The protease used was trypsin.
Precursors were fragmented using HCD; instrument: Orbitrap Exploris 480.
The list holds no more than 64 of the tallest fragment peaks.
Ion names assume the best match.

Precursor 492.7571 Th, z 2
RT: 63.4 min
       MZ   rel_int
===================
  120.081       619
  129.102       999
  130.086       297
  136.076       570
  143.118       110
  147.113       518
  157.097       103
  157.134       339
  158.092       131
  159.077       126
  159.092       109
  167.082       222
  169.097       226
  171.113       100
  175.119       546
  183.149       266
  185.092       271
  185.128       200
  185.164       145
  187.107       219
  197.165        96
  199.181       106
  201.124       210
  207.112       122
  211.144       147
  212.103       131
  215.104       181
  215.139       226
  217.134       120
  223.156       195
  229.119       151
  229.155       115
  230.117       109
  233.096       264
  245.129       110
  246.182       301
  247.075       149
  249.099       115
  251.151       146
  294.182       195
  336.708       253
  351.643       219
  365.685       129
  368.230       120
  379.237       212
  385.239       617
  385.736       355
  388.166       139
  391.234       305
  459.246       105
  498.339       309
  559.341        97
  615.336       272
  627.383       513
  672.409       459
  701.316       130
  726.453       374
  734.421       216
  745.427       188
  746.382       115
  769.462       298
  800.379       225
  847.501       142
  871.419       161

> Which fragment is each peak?
147.113 → y1 +K
294.182 → y2 +F
701.316 → y5 +DEY
800.379 → y6 +V
871.419 → y7 +A
185.128 → b2 +LA
129.102 → y1-H2O
130.086 → y1-NH3
157.134 → a2
120.081 → immonium F
136.076 → immonium Y

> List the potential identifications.
#1 LAVDEYFK, 98%

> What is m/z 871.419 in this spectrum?
Ion y7 is the peak at m/z 871.419: the last 7 residues (AVDEYFK), charge 1+.